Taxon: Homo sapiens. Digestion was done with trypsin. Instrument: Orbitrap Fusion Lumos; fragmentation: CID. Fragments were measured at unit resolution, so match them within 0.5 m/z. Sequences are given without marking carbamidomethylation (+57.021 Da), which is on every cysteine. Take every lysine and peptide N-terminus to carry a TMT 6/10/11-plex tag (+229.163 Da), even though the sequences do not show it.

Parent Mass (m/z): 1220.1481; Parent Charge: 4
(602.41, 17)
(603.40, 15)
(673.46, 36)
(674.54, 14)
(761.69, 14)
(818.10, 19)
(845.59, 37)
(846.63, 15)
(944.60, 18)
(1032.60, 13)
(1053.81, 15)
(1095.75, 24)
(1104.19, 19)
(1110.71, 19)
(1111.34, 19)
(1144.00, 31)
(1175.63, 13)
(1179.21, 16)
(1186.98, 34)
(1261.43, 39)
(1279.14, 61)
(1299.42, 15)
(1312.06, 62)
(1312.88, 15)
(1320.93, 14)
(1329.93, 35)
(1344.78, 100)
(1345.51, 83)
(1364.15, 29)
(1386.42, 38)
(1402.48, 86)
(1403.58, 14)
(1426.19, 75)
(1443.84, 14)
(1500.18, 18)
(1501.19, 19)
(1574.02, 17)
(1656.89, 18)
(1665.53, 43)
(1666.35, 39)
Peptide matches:
1) LQADDFLQDYTLLIN(deam)ILHSEDLGKDVEFEVVGDAPEK | 40%
2) LQADDFLQDYTLLINILHSEDLGKDVEFEVVGDAPEK at M+1 | 30%
3) LQADDFLQ(deam)DYTLLINILHSEDLGKDVEFEVVGDAPEK | 10%
Peak assignments (first sequence):
(602.41, 17) (y3)
(603.40, 15) (n/a)
(673.46, 36) (y4)
(674.54, 14) (y4 iso1)
(761.69, 14) (n/a)
(818.10, 19) (n/a)
(845.59, 37) (y6)
(846.63, 15) (y6 iso1)
(944.60, 18) (y7)
(1032.60, 13) (b7)
(1053.81, 15) (n/a)
(1095.75, 24) (y16^2)
(1104.19, 19) (n/a)
(1110.71, 19) (b17^2)
(1111.34, 19) (n/a)
(1144.00, 31) (b26^3)
(1175.63, 13) (n/a)
(1179.21, 16) (b18^2)
(1186.98, 34) (b27^3)
(1261.43, 39) (y19^2)
(1279.14, 61) (b29^3)
(1299.42, 15) (n/a)
(1312.06, 62) (b30^3)
(1312.88, 15) (n/a)
(1320.93, 14) (n/a)
(1329.93, 35) (y20^2)
(1344.78, 100) (b21^2)
(1345.51, 83) (n/a)
(1364.15, 29) (n/a)
(1386.42, 38) (y21^2)
(1402.48, 86) (b33^3)
(1403.58, 14) (n/a)
(1426.19, 75) (b34^3)
(1443.84, 14) (n/a)
(1500.18, 18) (y23^2)
(1501.19, 19) (n/a)
(1574.02, 17) (n/a)
(1656.89, 18) (b25-H2O^2)
(1665.53, 43) (n/a)
(1666.35, 39) (n/a)